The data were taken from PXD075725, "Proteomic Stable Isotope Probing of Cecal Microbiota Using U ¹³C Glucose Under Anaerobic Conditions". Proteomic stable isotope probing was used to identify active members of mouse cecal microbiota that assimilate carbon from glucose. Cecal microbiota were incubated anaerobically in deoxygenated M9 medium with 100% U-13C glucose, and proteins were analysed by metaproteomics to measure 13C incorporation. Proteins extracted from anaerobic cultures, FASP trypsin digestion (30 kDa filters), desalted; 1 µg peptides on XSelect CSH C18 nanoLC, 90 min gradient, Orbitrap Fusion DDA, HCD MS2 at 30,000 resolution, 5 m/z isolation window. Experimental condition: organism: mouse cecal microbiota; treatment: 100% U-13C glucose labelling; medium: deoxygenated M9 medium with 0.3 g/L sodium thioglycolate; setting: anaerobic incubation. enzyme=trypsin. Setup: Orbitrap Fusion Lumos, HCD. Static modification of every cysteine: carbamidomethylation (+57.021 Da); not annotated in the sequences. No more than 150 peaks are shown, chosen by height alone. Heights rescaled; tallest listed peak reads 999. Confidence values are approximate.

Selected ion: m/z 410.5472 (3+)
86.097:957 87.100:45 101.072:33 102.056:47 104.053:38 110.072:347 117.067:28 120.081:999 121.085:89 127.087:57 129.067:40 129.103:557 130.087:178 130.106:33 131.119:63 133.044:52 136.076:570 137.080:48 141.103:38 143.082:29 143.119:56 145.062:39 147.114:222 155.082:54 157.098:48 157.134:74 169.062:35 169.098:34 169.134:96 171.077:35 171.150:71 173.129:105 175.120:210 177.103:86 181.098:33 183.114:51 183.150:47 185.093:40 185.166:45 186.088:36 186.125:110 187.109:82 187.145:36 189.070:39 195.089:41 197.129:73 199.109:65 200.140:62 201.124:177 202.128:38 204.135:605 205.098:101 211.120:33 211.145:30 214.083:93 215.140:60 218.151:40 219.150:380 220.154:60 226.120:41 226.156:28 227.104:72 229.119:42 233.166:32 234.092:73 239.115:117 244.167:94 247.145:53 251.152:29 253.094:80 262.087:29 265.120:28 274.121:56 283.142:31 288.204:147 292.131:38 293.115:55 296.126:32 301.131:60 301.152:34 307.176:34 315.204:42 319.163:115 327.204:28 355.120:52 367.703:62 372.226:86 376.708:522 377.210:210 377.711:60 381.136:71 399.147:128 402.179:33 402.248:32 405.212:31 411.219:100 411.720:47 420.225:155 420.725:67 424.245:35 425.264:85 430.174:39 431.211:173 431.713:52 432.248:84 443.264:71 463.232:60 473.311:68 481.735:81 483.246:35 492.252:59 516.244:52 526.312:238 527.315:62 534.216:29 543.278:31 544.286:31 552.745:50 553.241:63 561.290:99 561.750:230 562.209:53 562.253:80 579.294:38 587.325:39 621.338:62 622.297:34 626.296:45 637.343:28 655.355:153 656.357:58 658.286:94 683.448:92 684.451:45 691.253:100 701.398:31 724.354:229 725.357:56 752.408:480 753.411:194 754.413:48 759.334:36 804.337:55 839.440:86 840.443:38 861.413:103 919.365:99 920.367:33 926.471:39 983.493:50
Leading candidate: VFGSSPETHLR
Posterior probability: 99%
Modifications: none
Elemental formula: C54H84N16O17
Share of listed intensity explained: 41%
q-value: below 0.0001
Neutral mass: 1228.620 Da
Annotation:
mz,ion
120.08,imm. F
86.10,imm. L/I
376.71,y6²⁺
752.41,y6
219.15,a2
110.07,imm. H
526.31,y4
175.12,y1
377.21,y6²⁺ 13C
753.41,y6 13C
420.23,y7²⁺
655.36,y5
288.20,y2
121.09,imm. F 13C
839.44,y7
425.26,y3
420.73,y7²⁺ 13C
367.70,y6-H2O²⁺
527.32,y4 13C
377.71,y6²⁺ 13C2
220.15,a2 13C
492.25,y9²⁺
656.36,y5 13C
274.12,int FGS-H2O
247.15,b2
983.49,y9
754.41,y6 13C2
102.06,imm. E
87.10,imm. L/I 13C
926.47,y8
840.44,y7 13C
292.13,int FGS
483.25,y9-H2O²⁺
637.34,y5-H2O